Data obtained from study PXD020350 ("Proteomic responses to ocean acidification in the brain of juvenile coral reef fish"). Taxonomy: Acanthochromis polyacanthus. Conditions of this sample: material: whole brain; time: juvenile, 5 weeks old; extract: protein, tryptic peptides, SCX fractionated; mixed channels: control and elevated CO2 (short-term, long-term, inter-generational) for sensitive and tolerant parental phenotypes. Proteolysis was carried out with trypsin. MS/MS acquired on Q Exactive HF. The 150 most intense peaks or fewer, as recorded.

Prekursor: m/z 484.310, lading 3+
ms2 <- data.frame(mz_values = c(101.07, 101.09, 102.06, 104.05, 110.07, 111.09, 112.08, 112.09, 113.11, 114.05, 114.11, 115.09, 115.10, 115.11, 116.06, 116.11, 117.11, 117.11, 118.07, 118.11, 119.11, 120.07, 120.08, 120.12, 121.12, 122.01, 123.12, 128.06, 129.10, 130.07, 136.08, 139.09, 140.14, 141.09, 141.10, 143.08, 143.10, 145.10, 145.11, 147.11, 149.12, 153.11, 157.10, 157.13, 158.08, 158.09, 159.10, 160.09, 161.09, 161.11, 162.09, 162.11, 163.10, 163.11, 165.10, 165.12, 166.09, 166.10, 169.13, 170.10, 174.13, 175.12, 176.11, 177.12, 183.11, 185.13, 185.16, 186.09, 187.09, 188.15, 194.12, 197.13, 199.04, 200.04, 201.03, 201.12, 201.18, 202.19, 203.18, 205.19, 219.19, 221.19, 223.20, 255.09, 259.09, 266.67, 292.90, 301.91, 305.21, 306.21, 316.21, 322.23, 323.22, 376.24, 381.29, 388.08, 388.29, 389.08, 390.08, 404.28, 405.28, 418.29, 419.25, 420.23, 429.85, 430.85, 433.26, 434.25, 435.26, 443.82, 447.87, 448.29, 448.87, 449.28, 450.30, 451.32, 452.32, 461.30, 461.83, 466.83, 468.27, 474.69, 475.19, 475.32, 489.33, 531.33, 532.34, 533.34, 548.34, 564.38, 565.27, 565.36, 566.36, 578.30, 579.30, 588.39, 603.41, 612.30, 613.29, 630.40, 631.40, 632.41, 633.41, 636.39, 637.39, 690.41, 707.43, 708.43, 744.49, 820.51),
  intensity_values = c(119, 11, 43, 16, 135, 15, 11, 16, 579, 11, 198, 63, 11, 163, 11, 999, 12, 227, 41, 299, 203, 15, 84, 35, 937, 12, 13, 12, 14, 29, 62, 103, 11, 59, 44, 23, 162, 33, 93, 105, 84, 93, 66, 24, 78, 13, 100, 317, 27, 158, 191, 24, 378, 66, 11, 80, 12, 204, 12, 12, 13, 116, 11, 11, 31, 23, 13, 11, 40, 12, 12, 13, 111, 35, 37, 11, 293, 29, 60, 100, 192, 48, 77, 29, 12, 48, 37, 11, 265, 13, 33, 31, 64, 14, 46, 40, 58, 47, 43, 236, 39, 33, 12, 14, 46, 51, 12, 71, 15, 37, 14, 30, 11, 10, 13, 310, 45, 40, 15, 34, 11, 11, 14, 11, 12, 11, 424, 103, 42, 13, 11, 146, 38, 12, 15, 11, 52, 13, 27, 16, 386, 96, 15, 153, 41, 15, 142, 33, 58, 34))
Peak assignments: y1+ (451.32) | y2+ (565.36) | y3+ (636.39) | y4+ (707.43) | y5+ (820.51) | b1+ (404.28) | b2+ (532.34) | b3+ (631.40) | b4+ (744.49) | y4-NH3+ (690.41) | a3+ (603.41) | immonium Q (101.07) | tag ion (305.21) | reporter (113.11) | reporter (114.11) | reporter (115.11) | reporter (116.11) | reporter (117.11) | reporter (117.11) | reporter (118.11) | reporter (119.11) | reporter (120.12) | reporter (121.12) | tag ion M+1 (306.21) | b1+ M+1 (405.28) | b2+ M+1 (533.34) | b3+ M+1 (632.41) | b3+ M+2 (633.41) | y3+ M+1 (637.39)
Candidates, best first:
#1 [iTRAQ8plex]-VQVIAANK[iTRAQ8plex] (prob. 99%)
Chemical formula: C51[13C]14H115N17[15N]2O17; Share of listed intensity explained: 52%; Bonds covered: 7 of 7; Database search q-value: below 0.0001; Taxon: Acanthochromis polyacanthus; Observed mass: 1449.908 Da; Residues whose order the peaks leave open: none